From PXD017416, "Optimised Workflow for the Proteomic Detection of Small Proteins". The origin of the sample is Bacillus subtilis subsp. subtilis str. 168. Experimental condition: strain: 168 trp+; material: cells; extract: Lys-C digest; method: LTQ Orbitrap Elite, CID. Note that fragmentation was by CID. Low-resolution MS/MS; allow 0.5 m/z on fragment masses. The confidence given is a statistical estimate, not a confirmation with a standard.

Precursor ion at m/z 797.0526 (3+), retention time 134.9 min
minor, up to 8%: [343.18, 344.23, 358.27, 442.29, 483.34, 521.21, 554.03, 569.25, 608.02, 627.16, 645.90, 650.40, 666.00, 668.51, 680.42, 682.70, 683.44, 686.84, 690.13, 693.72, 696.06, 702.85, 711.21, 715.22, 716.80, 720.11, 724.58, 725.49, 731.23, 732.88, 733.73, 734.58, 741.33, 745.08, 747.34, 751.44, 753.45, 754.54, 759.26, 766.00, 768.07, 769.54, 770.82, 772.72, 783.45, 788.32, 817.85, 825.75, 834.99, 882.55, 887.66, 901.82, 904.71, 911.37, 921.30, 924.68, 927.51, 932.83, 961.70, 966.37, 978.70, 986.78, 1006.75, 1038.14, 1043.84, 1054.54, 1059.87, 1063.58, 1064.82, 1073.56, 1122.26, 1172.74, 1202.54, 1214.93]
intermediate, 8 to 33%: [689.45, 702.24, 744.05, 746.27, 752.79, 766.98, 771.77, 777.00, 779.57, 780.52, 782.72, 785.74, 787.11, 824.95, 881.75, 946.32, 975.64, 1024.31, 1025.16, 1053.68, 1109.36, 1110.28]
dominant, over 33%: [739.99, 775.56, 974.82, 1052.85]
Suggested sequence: (+43.01)-EIGVGEIASISGRYYSMDRDK [0.85]
Elemental formula: C101H161N29O36S | Theoretical neutral mass: 2388.1380 Da | Mass error: -0.8 ppm | Organism: Bacillus subtilis | Order not fixed by the main ion series: A8-S9, S11-Y15, S16-K21
Peak annotations: y6 at 751.44, y11^2 at 689.45, y12^2 at 746.27, y14^2 at 824.95, y15^2 at 881.75, y16^2 at 946.32, y17^2 at 974.82, y18^2 at 1024.31, y19^2 at 1052.85, y19^3 at 702.24, y20^2 at 1109.36, y20^3 at 739.99, b3 at 343.18, b4 at 442.29, b7 at 741.33